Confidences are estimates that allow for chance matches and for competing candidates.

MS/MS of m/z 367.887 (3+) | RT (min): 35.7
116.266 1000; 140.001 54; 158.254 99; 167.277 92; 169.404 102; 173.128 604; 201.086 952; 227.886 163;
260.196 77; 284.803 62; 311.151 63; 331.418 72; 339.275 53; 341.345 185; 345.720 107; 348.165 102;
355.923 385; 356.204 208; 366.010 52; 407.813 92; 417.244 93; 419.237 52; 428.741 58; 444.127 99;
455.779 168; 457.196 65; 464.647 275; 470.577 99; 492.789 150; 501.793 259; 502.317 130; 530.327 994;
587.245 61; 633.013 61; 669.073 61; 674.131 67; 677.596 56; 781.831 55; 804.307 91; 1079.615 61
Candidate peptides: {"VKLDGSQ[+0.9840]LIK": "30%"}
Labelled peaks: 501.793 -> y9++, 492.789 -> y9-H2O++, 502.317 -> y4, 260.196 -> y2, 428.741 -> y8-H2O++

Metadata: Taxonomy: Bombyx mori. Protease used: trypsin. The experiment used LTQ Orbitrap as its mass spectrometer.